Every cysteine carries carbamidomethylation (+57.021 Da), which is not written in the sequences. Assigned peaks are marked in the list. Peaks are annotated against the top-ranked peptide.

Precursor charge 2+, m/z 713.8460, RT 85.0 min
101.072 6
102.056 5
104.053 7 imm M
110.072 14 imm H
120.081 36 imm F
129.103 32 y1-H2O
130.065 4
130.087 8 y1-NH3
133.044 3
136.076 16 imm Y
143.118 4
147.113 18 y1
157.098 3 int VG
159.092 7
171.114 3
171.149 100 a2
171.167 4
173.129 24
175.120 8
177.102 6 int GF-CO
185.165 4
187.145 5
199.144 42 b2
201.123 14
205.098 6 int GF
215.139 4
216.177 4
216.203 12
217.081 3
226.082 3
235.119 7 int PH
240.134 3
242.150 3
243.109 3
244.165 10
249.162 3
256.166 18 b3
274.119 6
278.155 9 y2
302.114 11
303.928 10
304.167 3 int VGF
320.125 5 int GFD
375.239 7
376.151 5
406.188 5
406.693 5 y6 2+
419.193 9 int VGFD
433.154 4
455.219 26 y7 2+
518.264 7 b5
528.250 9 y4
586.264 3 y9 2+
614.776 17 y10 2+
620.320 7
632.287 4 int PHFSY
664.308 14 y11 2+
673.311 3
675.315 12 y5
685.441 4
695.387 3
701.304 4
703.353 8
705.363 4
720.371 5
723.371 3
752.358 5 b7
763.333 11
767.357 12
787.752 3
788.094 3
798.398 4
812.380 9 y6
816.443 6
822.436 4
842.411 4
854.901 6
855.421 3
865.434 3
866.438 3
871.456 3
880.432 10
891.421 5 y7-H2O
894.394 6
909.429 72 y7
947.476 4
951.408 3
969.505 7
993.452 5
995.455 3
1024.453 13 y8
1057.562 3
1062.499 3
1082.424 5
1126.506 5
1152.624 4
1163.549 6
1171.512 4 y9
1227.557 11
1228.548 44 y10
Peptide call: VVGFDPHFSYMK
Assignment confidence: confident, 99%
Could also be: none found
Calculated mass: 1425.6751 Da; Mass error: +1.6 ppm; Matched intensity: 61%; Backbone bonds with an ion: 10 of 11; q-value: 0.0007; Protein match: Glycerol-3-phosphate phosphatase (Pgp, Q8CHP8); Species: Mus musculus; Termini: one end was not made by the enzyme

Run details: Derived from Mus musculus. Sample conditions: genotype: wild type; health: healthy. enzyme=trypsin. Mass spectrometer: Q Exactive HF-X. Fragmentation method: HCD.